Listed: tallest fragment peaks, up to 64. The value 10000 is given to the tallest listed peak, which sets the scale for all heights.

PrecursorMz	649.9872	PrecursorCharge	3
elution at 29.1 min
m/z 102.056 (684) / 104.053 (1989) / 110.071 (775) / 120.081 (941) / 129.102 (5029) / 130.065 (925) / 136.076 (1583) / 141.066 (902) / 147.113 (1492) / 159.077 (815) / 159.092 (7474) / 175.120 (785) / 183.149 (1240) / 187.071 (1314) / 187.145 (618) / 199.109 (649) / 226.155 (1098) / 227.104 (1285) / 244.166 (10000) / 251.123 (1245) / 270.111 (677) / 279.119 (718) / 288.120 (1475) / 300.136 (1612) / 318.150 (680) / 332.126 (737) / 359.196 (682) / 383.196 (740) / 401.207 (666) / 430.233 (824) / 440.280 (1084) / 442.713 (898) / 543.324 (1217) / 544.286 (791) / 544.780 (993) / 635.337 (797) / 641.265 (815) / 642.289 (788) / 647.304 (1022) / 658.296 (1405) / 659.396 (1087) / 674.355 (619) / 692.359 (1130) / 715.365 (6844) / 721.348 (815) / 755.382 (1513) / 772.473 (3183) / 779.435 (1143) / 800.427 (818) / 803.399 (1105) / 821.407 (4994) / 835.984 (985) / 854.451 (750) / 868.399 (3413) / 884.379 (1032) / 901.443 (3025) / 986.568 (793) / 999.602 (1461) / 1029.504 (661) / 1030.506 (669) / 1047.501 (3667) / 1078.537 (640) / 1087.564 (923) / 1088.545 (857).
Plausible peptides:
- ADTIKYEPEWGDLADPK (very high, 99%)
PTMs: none | Elemental formula: C88H130N20O30 | Calculated mass: 1946.9262 Da | Mass error: +7.0 ppm | Matched intensity: 58% | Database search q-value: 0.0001 | Protein: Aspartate aminotransferase (aspC, Q6M080) | Position in protein: 105-121 | Taxon: Methanococcus maripaludis | Order taken from the database: A1-D2, K5-Y6, P8-E9, G11-L13
Matched peaks: [(244.166, "y2"), (159.092, "imm(W)"), (715.365, "y7"), (129.102, "y1-H2O"), (821.407, "b7"), (1047.501, "b9"), (901.443, "y8"), (136.076, "imm(Y)"), (147.113, "y1"), (288.120, "b3"), (187.071, "b2"), (227.104, "internal EP"), (692.359, "b6"), (803.399, "b7-H2O"), (226.155, "y2-H2O"), (442.713, "y8-NH3^2"), (430.233, "y4"), (159.077, "a2"), (383.196, "b4-H2O"), (102.056, "imm(E)"), (359.196, "y3"), (270.111, "b3-H2O"), (401.207, "b4"), (199.109, "internal EP-CO"), (674.355, "b6-H2O")]

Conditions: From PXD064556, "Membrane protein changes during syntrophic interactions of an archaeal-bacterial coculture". Species listed for the study: Nitratidesulfovibrio vulgaris str. Hildenborough and Methanococcus maripaludis S2. Sample conditions: treatment: monoculture; material: whole cells; medium: CCMA medium, anaerobic, 37 °C; time: stationary phase. Protein digestion was performed with trypsin. Instrument and fragmentation method: Orbitrap Exploris 480, HCD.